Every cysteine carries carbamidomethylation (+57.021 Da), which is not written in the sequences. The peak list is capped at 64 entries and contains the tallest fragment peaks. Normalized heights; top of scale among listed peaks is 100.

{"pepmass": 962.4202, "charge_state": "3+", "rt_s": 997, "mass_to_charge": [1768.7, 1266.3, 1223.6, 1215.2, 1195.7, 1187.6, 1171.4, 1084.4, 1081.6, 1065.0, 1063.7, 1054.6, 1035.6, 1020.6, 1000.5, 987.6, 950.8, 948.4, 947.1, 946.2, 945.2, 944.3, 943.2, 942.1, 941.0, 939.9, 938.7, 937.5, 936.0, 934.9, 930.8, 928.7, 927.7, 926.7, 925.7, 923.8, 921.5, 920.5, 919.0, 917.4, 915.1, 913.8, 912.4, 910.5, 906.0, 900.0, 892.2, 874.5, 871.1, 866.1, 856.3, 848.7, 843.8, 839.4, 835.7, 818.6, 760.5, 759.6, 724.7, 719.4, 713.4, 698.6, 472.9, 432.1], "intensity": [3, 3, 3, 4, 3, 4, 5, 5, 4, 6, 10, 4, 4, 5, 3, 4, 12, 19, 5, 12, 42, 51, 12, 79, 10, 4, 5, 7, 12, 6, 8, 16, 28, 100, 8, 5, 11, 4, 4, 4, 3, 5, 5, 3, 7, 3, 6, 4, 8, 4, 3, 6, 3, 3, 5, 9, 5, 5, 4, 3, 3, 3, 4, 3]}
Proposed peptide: SNDDLDVSESKGCM[+15.9949]EEKPQ[+0.9840]EVQTSR (confidence 0.55); else SNDDLDVSESKGCM[+15.9949]EEKPQEVQ[+0.9840]TSR (confidence 0.05)
Measured neutral mass: 2884.239 Da
Peaks accounted for (best match): 432.1 [b4], 719.4 [y6], 912.4 [y15(2+)], 1020.6 [y17(2+)], 1063.7 [y18(2+)]

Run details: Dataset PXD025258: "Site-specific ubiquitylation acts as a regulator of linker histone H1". The study makes linker histone H1.2 carrying ubiquitin at defined lysines (K17, K64, K206) by click chemistry. It maps the ubiquitin-dependent interactome in HEK 293T lysate by affinity purification-MS and checks the products by intact-mass and peptide MS. The one deposited run is an intact-mass measurement on a micrOTOF II. Sample details: method: intact protein mass, micrOTOF II ESI-TOF. The peptides come from proteins digested with trypsin. These are CID spectra. Fragment masses are of low resolution, good to about 0.5 m/z.